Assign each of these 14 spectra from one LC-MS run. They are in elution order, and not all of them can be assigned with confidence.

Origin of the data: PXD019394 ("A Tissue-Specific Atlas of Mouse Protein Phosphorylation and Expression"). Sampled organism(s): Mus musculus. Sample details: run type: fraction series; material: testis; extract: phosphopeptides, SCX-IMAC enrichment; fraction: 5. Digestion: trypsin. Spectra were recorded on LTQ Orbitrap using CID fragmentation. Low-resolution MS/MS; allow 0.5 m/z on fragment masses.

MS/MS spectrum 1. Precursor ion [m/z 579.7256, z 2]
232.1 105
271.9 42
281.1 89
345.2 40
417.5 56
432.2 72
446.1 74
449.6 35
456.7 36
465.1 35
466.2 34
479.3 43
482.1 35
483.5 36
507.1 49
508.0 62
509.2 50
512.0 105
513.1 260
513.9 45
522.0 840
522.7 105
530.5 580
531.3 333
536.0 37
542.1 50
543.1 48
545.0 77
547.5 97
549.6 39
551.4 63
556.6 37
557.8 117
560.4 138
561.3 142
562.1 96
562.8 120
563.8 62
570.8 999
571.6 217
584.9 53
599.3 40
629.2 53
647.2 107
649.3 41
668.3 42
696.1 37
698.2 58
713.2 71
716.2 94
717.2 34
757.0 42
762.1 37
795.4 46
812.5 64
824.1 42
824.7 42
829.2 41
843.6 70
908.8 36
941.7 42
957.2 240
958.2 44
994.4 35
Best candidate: NSDENSS[Phospho]IGR, probability 65%; or NSDENS[Phospho]SIGR, probability 35%
Species: Mus musculus
Neutral mass: 1157.437 Da
Annotation, taking the likeliest candidate: 232.1 (y2 +GR), 345.2 (y3 +I), 512.0 (y4 +S[Phospho]), 599.3 (y5 +S), 713.2 (y6 +N), 957.2 (y8 +DE), 522.7 (y9++ +S), 446.1 (b4), 647.2 (b6 +NS), 542.1 (b5-H2O), 629.2 (b6-H2O), 716.2 (b7-H3PO4), 829.2 (b8-H3PO4), 530.5 (parent-H3PO4++), 570.8 (parent-H2O++), 717.2 (b7-H3PO4 isotope), 958.2 (y8 isotope)

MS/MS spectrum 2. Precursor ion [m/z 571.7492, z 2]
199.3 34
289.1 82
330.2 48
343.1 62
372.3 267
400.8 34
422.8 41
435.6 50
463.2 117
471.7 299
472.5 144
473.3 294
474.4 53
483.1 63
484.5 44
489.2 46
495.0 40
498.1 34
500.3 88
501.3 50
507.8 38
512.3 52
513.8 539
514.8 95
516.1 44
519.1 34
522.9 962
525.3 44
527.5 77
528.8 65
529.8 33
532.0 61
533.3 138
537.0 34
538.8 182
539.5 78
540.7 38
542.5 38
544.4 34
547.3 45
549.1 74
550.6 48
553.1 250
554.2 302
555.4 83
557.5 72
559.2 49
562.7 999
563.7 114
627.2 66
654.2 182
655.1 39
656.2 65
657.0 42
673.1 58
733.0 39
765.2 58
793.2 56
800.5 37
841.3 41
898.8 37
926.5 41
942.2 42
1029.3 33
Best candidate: LSC[Carbamidomethyl]QTT[Phospho]PAGK, probability 65%; or LSC[Carbamidomethyl]QT[Phospho]TPAGK, probability 35%
Species: Mus musculus
Neutral mass: 1141.484 Da
Annotation, taking the likeliest candidate: 372.3 (y4), 553.1 (y5 +T[Phospho]), 654.2 (y6 +T), 942.2 (y8 +C[Carbamidomethyl]Q), 471.7 (y8++), 1029.3 (y9 +S), 489.2 (b4), 765.2 (y7-NH3), 343.1 (b3-H2O), 673.1 (b6-H3PO4), 841.3 (b8-H3PO4), 522.9 (parent-H3PO4++), 562.7 (parent-H2O++), 655.1 (y6 isotope)

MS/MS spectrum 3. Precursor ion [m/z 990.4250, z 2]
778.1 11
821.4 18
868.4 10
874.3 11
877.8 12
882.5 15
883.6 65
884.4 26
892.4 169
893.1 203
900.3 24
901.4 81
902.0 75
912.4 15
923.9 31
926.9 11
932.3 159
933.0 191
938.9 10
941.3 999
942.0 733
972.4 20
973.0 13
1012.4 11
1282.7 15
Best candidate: [Acetyl]-S[Phospho]ESGSKSSQPLAS[Phospho]KQEK, probability 45%; or [Acetyl]-S[Phospho]ESGSKSS[Phospho]QPLASKQEK, probability 10%; or [Acetyl]-S[Phospho]ESGSKS[Phospho]SQPLASKQEK, probability 10%; or [Acetyl]-SES[Phospho]GSKSSQPLAS[Phospho]KQEK, probability 5%; or something else, probability 30%
Neutral mass: 1978.835 Da
Annotation, taking the likeliest candidate: 883.6 (y7), 882.5 (y8-H3PO4), 972.4 (a9), 941.3 (parent-H3PO4++), 884.4 (y7 isotope)

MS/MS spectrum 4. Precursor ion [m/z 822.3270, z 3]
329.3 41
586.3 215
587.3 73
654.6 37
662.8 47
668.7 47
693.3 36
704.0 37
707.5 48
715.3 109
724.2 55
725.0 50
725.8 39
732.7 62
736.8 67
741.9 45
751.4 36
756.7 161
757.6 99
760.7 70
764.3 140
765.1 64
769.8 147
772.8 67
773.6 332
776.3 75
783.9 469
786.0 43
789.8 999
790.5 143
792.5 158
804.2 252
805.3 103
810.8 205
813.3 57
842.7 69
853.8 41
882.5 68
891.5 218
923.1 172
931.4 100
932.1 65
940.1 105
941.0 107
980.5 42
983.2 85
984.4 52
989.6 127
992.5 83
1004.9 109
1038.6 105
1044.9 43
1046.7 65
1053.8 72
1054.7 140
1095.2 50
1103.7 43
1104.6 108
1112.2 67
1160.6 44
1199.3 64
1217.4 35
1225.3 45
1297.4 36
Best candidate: GTVTGERQS[Phospho]GDGQES[Phospho]TEPVENK, probability 55%; or GTVTGERQS[Phospho]GDGQEST[Phospho]EPVENK, probability 10%; or GTVT[Phospho]GERQSGDGQES[Phospho]TEPVENK, probability 10%; or GTVT[Phospho]GERQS[Phospho]GDGQESTEPVENK, probability 5%; or something else, probability 20%
Neutral mass: 2463.959 Da
Annotation, taking the likeliest candidate: 586.3 (y5), 715.3 (y6 +E), 983.2 (y8 +S[Phospho]T), 1297.4 (y11 +GQE), 1104.6 (y19++), 1225.3 (b12), 741.9 (b14++ +QE), 1038.6 (b19++), 1004.9 (y18-H3PO4++), 776.3 (b15-H3PO4++), 891.5 (b17-H3PO4++), 931.4 (b17-H2O++), 989.6 (b19-H3PO4++), 769.8 (y14-H3PO4++ or y20+++), 940.1 (b18-H3PO4++ or b17++), 789.8 (parent-H3PO4+++), 587.3 (y5 isotope), 984.4 (y8 isotope)

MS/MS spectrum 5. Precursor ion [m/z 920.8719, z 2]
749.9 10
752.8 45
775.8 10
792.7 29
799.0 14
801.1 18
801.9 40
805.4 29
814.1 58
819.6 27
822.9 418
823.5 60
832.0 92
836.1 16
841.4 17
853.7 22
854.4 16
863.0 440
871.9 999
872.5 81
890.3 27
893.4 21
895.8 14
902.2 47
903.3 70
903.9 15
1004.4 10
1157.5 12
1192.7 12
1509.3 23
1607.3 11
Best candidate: GT[Phospho]GGS[Phospho]ESSKANGLTAESK, probability 40%; or GT[Phospho]GGSESS[Phospho]KANGLTAESK, probability 15%; or GT[Phospho]GGSES[Phospho]SKANGLTAESK, probability 10%; or GTGGS[Phospho]ESS[Phospho]KANGLTAESK, probability 10%; or something else, probability 25%
Neutral mass: 1839.729 Da
Annotation, taking the likeliest candidate: 819.6 (y8), 890.3 (y9 +A), 801.9 (y16++), 822.9 (b8), 752.8 (y16-H3PO4++), 805.4 (b8-H2O), 1004.4 (b10-H2O), 871.9 (parent-H3PO4++)

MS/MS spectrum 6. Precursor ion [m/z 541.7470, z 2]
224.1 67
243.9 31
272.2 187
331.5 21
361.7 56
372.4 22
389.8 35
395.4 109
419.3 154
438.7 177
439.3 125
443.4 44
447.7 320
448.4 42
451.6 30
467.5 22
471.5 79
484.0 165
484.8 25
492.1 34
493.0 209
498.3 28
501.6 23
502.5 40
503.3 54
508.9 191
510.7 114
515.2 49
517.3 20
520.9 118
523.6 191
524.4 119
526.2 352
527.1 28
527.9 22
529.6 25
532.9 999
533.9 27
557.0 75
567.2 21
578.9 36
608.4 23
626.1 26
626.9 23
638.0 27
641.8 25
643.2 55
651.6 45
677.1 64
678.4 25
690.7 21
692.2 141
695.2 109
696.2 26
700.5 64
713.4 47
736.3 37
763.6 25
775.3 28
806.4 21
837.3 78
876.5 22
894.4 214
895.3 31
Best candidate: STGPTLSS[Phospho]PR, probability 95%
Modified residues: phosphorylation on S8
Calculated mass: 1081.4805 Da
Precursor error: -1.0 ppm
Cleavages seen: 5 of 9
Species: Mus musculus
Neutral mass: 1081.479 Da
Annotation: 272.2 (y2 +PR), 439.3 (y3 +S[Phospho]), 526.2 (y4 +S), 837.3 (y7 +PTL), 419.3 (y7++), 894.4 (y8 +G), 447.7 (y8++), 438.7 (y8-H2O++), 713.4 (b8-H3PO4), 493.0 (parent-H3PO4++), 532.9 (parent-H2O++), 527.1 (y4 isotope), 895.3 (y8 isotope)

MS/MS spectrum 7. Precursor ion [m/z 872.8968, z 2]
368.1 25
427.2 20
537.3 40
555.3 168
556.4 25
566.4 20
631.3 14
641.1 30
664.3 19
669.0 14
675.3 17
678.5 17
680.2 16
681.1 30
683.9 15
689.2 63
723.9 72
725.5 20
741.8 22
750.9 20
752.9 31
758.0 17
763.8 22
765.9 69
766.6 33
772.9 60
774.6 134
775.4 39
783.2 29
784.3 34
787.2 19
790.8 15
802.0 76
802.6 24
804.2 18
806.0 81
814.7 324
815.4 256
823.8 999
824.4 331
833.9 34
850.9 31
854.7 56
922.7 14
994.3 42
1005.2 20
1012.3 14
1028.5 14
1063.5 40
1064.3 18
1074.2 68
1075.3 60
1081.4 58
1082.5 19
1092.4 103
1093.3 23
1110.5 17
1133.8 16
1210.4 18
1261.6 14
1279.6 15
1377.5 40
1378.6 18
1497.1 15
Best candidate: TVS[Phospho]PAKEETS[Phospho]PPLTK, probability 70%; or TVS[Phospho]PAKEETSPPLT[Phospho]K, probability 15%; or TVS[Phospho]PAKEET[Phospho]SPPLTK, probability 10%
Species: Mus musculus
Neutral mass: 1743.779 Da
Annotation, taking the likeliest candidate: 555.3 (y5), 1081.4 (y9), 1377.5 (y12 +PAK), 689.2 (y12++), 772.9 (y13++ +S[Phospho]), 368.1 (b3 +TVS[Phospho]), 537.3 (y5-H2O), 725.5 (y7-H3PO4), 1063.5 (y9-H2O), 1279.6 (y12-H3PO4), 723.9 (y13-H3PO4++), 566.4 (b6-H3PO4), 1092.4 (b10-H3PO4), 750.9 (b14-H3PO4++), 823.8 (parent-H3PO4++), 1082.5 (y9 isotope), 1093.3 (b10-H3PO4 isotope), 1378.6 (y12 isotope)

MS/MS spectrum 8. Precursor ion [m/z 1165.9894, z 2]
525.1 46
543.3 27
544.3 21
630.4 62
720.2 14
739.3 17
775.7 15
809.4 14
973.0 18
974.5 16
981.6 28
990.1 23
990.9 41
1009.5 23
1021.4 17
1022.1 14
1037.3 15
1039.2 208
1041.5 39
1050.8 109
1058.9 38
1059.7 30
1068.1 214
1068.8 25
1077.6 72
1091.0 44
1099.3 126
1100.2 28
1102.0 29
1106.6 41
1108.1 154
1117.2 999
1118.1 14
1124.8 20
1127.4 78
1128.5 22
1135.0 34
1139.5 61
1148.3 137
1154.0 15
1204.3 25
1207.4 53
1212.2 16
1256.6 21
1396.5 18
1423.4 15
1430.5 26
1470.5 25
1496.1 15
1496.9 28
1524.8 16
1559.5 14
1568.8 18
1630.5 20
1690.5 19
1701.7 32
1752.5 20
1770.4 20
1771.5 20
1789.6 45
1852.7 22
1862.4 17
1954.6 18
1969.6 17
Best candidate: SS[Phospho]PKEEVAS[Phospho]EPEEAASPTTPK, probability 80%; or S[Phospho]SPKEEVAS[Phospho]EPEEAASPTTPK, probability 20%
Species: Mus musculus
Neutral mass: 2329.964 Da
Annotation, taking the likeliest candidate: 543.3 (y5), 630.4 (y6 +S), 1127.4 (y11), 1256.6 (y12 +E), 1039.2 (y19++), 1204.3 (b10), 1430.5 (b12 +PE), 1701.7 (b15 +EAA), 981.6 (y18-H2O++), 990.1 (y19-H3PO4++), 739.3 (b7-H3PO4), 1106.6 (b10-H3PO4), 1117.2 (parent-H3PO4++), 1128.5 (y11 isotope)

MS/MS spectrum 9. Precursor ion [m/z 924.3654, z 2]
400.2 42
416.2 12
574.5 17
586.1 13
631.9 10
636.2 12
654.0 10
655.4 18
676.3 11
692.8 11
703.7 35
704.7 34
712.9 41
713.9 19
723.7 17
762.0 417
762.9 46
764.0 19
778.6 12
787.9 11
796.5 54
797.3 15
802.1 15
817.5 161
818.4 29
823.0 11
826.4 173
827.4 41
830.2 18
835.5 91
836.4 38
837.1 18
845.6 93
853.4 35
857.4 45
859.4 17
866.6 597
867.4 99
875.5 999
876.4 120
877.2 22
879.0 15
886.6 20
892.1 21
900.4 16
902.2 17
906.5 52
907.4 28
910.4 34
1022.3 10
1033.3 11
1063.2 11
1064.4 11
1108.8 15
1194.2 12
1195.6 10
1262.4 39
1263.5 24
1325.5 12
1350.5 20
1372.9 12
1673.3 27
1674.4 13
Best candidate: SAS[Phospho]PYPTHC[Carbamidomethyl]LSS[Phospho]PQR, probability 65%; or SAS[Phospho]PYPTHC[Carbamidomethyl]LS[Phospho]SPQR, probability 30%
Species: Mus musculus
Neutral mass: 1846.716 Da
Annotation, taking the likeliest candidate: 400.2 (y3 +PQR), 1262.4 (y10), 762.0 (y12++ +PY), 845.6 (y13++ +S[Phospho]), 1673.3 (b14), 910.4 (y7-NH3), 712.9 (y12-H3PO4++), 796.5 (y13-H3PO4++), 1350.5 (b12-H3PO4), 875.5 (parent-H3PO4++), 1674.4 (b14 isotope)

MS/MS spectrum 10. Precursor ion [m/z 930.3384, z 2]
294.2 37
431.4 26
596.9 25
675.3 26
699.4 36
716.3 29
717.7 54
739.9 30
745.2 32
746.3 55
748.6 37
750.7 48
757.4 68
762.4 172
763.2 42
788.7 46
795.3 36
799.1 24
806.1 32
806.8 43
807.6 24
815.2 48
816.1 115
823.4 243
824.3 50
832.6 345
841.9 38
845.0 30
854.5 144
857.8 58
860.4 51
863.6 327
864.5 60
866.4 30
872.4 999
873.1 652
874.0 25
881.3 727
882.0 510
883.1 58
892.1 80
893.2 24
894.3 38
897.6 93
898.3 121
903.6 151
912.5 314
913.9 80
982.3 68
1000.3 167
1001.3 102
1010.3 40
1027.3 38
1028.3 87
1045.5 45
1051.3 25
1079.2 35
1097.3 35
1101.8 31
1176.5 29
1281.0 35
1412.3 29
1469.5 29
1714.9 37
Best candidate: TEC[Carbamidomethyl]GS[Phospho]TGSPASS[Phospho]FHFK, probability 30%; or TEC[Carbamidomethyl]GSTGS[Phospho]PASS[Phospho]FHFK, probability 30%; or TEC[Carbamidomethyl]GST[Phospho]GSPASS[Phospho]FHFK, probability 15%; or TEC[Carbamidomethyl]GS[Phospho]TGSPAS[Phospho]SFHFK, probability 10%; or something else, probability 15%
Species: Mus musculus
Neutral mass: 1858.662 Da
Annotation, taking the likeliest candidate: 294.2 (y2 +FK), 431.4 (y3 +H), 832.6 (y6 +SS[Phospho]F), 903.6 (y7 +A), 1469.5 (y13), 716.3 (b6), 860.4 (b8 +GS), 1028.3 (b10 +PA), 675.3 (b7-H3PO4), 762.4 (b8-H3PO4), 1010.3 (b10-H2O), 1000.3 (y8 or a10), 881.3 (parent-H3PO4++)

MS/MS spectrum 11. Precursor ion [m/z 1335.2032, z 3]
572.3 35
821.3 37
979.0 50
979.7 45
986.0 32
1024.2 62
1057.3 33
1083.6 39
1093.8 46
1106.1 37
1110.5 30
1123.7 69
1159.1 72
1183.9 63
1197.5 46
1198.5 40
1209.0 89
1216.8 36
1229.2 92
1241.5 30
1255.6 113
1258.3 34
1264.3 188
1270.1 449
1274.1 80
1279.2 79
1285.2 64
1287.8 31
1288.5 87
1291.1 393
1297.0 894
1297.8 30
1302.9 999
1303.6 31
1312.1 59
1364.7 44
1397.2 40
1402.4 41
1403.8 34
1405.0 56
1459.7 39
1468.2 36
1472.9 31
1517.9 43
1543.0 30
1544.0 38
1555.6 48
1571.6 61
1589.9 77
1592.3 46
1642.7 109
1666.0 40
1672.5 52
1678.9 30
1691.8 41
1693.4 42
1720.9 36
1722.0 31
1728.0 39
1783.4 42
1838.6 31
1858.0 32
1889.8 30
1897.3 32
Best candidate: ALGPASEQSENEKDDASQVS[Phospho]STS[Phospho]NDVSSSDFEEGPSR, probability 15%; or ALGPASEQSENEKDDASQVSS[Phospho]TS[Phospho]NDVSSSDFEEGPSR, probability 15%; or ALGPASEQSENEKDDASQVS[Phospho]S[Phospho]TSNDVSSSDFEEGPSR, probability 10%; or ALGPASEQSENEKDDASQVS[Phospho]ST[Phospho]SNDVSSSDFEEGPSR, probability 10%; or something else, probability 50%
Neutral mass: 4002.588 Da
Annotation, taking the likeliest candidate: 821.3 (y7), 1110.5 (y10 +SSD), 1197.5 (y11 +S), 1274.1 (y35+++), 1571.6 (b15), 1642.7 (b16 +A), 1858.0 (b18 +SQ), 979.0 (b19++ +V), 1106.1 (b21++ +S[Phospho]S), 1297.0 (b24++ +TS[Phospho]N), 1592.3 (b30++), 1543.0 (b30-H3PO4++), 1288.5 (b24-H2O++ or b24-NH3++), 1302.9 (parent-H3PO4+++), 1198.5 (y11 isotope)

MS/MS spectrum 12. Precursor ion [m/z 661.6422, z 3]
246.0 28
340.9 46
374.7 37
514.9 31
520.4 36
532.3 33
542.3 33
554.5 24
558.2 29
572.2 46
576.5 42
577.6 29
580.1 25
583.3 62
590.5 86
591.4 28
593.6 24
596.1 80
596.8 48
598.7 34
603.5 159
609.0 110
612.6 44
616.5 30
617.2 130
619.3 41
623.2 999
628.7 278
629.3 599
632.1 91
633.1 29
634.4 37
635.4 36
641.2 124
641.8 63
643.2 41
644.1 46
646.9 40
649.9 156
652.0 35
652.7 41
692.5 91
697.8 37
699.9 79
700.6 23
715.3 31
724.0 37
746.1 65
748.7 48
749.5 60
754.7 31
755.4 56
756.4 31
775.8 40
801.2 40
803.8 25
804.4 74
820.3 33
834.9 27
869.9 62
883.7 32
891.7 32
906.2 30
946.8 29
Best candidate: TGSLQLS[Phospho]STS[Phospho]IGTSSLKR, probability 30%; or TGSLQLSS[Phospho]TS[Phospho]IGTSSLKR, probability 10%; or TGSLQLS[Phospho]ST[Phospho]SIGTSSLKR, probability 5%; or TGSLQLS[Phospho]STSIGTSS[Phospho]LKR, probability 5%; or something else, probability 50%
Neutral mass: 1981.905 Da
Annotation, taking the likeliest candidate: 590.5 (y5), 609.0 (y11++), 692.5 (y12++ +S[Phospho]), 246.0 (b3 +TGS), 629.3 (parent-H3PO4+++), 591.4 (y5 isotope)

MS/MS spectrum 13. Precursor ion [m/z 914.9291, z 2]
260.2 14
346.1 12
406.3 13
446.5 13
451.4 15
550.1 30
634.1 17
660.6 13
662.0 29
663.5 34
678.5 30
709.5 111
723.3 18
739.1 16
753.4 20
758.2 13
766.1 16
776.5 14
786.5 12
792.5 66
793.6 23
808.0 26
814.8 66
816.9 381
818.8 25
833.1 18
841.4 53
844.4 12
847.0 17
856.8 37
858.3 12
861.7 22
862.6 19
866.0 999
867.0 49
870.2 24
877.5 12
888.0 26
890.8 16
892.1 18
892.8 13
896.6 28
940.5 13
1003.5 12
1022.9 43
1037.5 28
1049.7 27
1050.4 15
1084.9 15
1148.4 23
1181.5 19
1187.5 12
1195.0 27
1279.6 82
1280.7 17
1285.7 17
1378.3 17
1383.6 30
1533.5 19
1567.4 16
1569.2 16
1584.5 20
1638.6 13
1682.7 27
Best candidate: TVLHVLES[Phospho]S[Phospho]QESVLK, probability 95%
Modified residues: phosphorylation on S8 and phosphorylation on S9
Calculated mass: 1827.8421 Da
Precursor error: +0.9 ppm
Cleavages seen: 7 of 14
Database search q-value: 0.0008
Species: Mus musculus
Neutral mass: 1827.844 Da
Annotation: 260.2 (y2 +LK), 1037.5 (y8), 1279.6 (y10 +LE), 814.8 (y13++ +LHV), 663.5 (b6), 792.5 (b7 +E), 1383.6 (b11), 1682.7 (b14 +SVL), 1148.4 (y9-H2O), 1280.7 (y11-H3PO4), 709.5 (y12-H3PO4++), 861.7 (b8-H3PO4), 1285.7 (b11-H3PO4), 866.0 (parent-H3PO4++), 793.6 (b7 isotope)

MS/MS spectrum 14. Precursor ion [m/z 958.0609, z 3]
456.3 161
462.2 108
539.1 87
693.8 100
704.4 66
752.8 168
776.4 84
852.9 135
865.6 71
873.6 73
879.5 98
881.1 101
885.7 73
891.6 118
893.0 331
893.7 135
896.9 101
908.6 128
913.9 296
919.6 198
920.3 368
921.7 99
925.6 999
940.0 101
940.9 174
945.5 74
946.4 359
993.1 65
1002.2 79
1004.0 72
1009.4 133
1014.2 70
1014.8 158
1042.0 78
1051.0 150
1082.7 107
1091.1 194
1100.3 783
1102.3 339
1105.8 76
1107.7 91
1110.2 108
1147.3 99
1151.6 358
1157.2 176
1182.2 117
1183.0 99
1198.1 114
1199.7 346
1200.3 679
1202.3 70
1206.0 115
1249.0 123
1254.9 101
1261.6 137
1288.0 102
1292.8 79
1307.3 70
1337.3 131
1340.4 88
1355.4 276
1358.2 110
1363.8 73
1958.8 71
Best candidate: LSSSVSLGNNHEYDS[Phospho]S[Phospho]DTDEIIAMK, probability 50%; or LSSSVSLGNNHEYDS[Phospho]SDT[Phospho]DEIIAMK, probability 20%; or LSSSVSLGNNHEYDSS[Phospho]DT[Phospho]DEIIAMK, probability 10%; or LSSSVSLGNNHEY[Phospho]DSS[Phospho]DTDEIIAMK, probability 5%
Species: Mus musculus
Neutral mass: 2871.161 Da
Annotation, taking the likeliest candidate: 462.2 (y4), 704.4 (y6 +EI), 920.3 (y8 +TD), 1202.3 (y10 +S[Phospho]D), 1014.8 (y16++), 1200.3 (y20++), 891.6 (y23+++ +SSV), 752.8 (b14++), 919.6 (b16++ +S[Phospho]S[Phospho]), 1206.0 (b21++), 1363.8 (b24++ +IAM), 693.8 (y12-H3PO4++), 908.6 (y15-H3PO4++), 1051.0 (y18-H3PO4++), 1091.1 (y18-H2O++), 1107.7 (y19-H3PO4++), 456.3 (b5-H2O), 1157.2 (b21-H3PO4++), 1249.0 (b23-H3PO4++), 1100.3 (y18++ or b20-H3PO4++), 925.6 (parent-H3PO4+++)